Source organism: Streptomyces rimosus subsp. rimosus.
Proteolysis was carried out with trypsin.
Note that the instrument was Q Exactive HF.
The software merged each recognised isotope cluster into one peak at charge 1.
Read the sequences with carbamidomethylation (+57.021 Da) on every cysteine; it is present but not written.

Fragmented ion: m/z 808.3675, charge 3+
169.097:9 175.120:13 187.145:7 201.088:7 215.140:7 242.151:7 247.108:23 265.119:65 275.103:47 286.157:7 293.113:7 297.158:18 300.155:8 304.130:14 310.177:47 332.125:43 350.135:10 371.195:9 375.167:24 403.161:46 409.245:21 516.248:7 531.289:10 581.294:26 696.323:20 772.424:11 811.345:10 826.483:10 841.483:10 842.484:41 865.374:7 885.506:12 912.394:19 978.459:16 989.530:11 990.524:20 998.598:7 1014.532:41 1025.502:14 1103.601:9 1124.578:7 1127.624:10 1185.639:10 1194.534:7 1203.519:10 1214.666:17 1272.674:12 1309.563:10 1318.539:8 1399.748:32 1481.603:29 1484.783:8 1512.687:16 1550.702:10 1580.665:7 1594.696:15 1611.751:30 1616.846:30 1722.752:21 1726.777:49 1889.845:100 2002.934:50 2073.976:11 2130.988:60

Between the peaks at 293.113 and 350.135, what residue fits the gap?
A gap of 57.022 fits glycine (G), residue mass 57.021.

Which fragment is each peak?
310.177 (y2); 409.245 (y3); 581.294 (y5); 696.323 (y6); 811.345 (y7); 912.394 (y8); 1512.687 (y13); 1611.751 (y14); 1726.777 (y15); 1889.845 (y16); 2002.934 (y17); 2073.976 (y18); 2130.988 (y19); 293.113 (b2); 350.135 (b3); 275.103 (b2-H2O); 332.125 (b3-H2O); 403.161 (b4-H2O); 516.248 (b5-H2O); 265.119 (a2); 187.145 (int(LT-CO)); 215.140 (int(LT)); 242.151 (int(GAL))

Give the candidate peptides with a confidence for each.
EYGALYDVSRDELTDDGDVYK
Confidence: almost certain
Alternatives: nothing close

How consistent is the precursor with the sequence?
The calculated m/z is 808.3677, so the error is -0.2 ppm.

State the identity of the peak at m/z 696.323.
The peak at m/z 696.323 is y6: the last 6 residues (DGDVYK), charge 1+.

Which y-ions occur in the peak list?
y2, y3, y5, y6, y7, y8, y13, y14, y15, y16, y17, y18 and y19.